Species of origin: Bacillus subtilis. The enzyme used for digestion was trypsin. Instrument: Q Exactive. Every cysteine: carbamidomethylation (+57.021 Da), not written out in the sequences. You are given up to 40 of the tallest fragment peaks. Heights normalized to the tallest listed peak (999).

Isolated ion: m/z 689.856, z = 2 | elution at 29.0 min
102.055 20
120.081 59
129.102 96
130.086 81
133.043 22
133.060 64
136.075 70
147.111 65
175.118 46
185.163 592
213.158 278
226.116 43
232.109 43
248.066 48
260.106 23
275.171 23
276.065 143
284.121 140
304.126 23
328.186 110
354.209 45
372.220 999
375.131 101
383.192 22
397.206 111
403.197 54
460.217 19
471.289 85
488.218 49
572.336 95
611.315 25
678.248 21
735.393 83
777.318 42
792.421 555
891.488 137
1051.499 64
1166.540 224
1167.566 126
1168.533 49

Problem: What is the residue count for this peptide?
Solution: Number of residues: 13.

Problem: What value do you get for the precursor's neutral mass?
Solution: (m/z − 1.00728) × 2 = 1377.697 Da.

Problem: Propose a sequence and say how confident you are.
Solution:
* LVDCVGYTVPGAK, 0.99

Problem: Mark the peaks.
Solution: 147.11 (y1 +K) | 275.17 (y3 +GA) | 372.22 (y4 +P) | 471.29 (y5 +V) | 572.34 (y6 +T) | 735.39 (y7 +Y) | 792.42 (y8 +G) | 891.49 (y9 +V) | 1051.50 (y10 +C) | 1166.54 (y11 +D) | 213.16 (b2 +LV) | 328.19 (b3 +D) | 488.22 (b4 +C) | 129.10 (y1-H2O) | 130.09 (y1-NH3) | 354.21 (y4-H2O) | 185.16 (a2) | 460.22 (a4) | 226.12 (int. PGA) | 232.11 (int. CV-CO) | 248.07 (int. DC-CO) | 260.11 (int. CV) | 276.07 (int. DC) | 375.13 (int. VDC) | 133.04 (imm C(cam)) | 136.08 (imm Y)

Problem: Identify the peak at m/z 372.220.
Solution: The ion observed at m/z 372.220 is y4. It represents the last 4 residues (PGAK), charge 1+.

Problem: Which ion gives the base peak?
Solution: m/z 372.220: y4, the last 4 residues (PGAK), charge 1+.

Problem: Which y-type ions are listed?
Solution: y1, y3, y4, y5, y6, y7, y8, y9, y10 and y11.